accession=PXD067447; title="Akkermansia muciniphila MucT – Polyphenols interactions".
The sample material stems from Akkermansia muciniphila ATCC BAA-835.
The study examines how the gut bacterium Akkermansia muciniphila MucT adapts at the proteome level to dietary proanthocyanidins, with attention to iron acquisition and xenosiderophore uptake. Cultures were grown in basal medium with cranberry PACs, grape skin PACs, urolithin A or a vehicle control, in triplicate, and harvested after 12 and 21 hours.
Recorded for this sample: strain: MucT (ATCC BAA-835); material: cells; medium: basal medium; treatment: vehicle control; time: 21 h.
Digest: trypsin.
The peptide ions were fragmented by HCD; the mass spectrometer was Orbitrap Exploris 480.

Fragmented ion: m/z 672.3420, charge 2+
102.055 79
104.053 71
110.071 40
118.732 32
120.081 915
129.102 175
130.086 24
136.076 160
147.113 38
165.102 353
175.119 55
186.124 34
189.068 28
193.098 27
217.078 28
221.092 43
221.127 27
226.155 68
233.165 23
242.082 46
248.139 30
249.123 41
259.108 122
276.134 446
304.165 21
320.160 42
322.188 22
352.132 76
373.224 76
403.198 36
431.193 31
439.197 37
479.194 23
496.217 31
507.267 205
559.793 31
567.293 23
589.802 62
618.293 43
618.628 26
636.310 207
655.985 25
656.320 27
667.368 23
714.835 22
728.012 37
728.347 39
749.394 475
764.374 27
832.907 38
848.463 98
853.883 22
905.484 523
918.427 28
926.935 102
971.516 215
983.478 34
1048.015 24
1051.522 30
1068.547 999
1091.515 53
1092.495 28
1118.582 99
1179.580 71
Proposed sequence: FQYGVLEGQFR - near certain
PTMs: none
Chemical formula: C63H90N16O17
Theoretical neutral mass: 1342.6670 Da
Precursor mass error: +1.8 ppm
Matched intensity: 68%
Cleavages seen: 8 of 10
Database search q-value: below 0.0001
Protein: Small ribosomal subunit protein uS4 (rpsD, B2UNG3)
Position in protein: 60-70
Stretches of unproven order: F1-Q2, G8-Q9
Ions assigned:
102.055,Imm-E
120.081,Imm-F
136.076,Imm-Y
175.119,y1
193.098,internal-YG-CO
221.092,internal-YG
248.139,a2
259.108,b2-NH3
276.134,b2
320.160,internal-YGV
322.188,y2
439.197,b3
479.194,b4-NH3
496.217,b4
507.267,y4
589.802,y10-H2O²⁺
636.310,y5
749.394,y6
848.463,y7
905.484,y8
1051.522,y9-NH3
1068.547,y9
1179.580,y10-NH3